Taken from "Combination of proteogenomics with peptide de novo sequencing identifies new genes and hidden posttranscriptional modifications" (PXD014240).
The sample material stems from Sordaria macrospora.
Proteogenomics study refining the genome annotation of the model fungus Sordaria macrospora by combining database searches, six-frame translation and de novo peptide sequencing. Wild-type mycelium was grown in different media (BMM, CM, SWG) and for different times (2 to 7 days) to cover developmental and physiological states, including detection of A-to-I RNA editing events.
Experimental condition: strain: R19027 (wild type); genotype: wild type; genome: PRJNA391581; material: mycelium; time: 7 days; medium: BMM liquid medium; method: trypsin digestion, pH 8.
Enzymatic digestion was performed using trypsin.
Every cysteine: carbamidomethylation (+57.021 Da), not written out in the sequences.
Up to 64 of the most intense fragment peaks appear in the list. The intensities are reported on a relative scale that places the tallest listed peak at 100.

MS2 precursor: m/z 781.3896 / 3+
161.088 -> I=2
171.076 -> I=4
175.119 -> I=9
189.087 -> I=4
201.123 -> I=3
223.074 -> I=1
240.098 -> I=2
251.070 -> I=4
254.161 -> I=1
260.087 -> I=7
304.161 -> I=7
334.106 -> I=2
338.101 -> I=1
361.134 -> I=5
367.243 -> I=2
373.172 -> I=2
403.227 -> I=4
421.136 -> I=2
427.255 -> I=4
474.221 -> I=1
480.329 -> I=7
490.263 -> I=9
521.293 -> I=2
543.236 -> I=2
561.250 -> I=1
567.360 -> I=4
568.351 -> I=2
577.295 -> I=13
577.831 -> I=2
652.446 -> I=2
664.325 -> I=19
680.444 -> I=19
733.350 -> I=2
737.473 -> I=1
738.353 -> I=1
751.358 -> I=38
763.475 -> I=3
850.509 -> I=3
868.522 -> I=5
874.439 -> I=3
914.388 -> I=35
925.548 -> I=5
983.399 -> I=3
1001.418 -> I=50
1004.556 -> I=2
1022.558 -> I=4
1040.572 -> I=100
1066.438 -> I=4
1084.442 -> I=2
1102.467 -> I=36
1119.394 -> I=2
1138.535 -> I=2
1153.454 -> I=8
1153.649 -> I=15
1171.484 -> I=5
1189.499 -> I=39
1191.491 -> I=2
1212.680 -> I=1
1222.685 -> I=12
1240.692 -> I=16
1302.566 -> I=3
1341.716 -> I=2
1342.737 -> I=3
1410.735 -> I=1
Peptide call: RPLLSLTSGDLSTSM[Dioxidation]SSSSVER (fairly high, 90%)
PTMs: dioxidation on M15; Formula: C94H164N28O39S; Theoretical neutral mass: 2341.1431 Da; Explained intensity: 89%; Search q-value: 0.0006; Residues whose order the peaks leave open: R1-P2, T7-S8
Fragment matches: 171.08 (TS-H2O internal), 175.12 (y1), 189.09 (TS internal), 201.12 (LS internal), 223.07 (SM[Dioxidation]-CO internal), 251.07 (SM[Dioxidation] internal), 254.16 (b2), 260.09 (SGD internal), 304.16 (y2), 338.10 (SM[Dioxidation]S internal), 361.13 (TSGD internal), 367.24 (b3), 373.17 (SGDL internal), 403.23 (y3), 480.33 (b4), 490.26 (y4), 567.36 (b5), 577.30 (y5), 652.45 (a6), 664.33 (y6), 680.44 (b6), 733.35 (y7-H2O), 751.36 (y7), 763.48 (b7-H2O), 850.51 (b8-H2O), 868.52 (b8), 914.39 (y8), 925.55 (b9), 1001.42 (y9), 1022.56 (b10-H2O), 1040.57 (b10), 1102.47 (y10), 1153.65 (b11), 1171.48 (y11-H2O), 1189.50 (y11), 1222.69 (b12-H2O), 1240.69 (b12)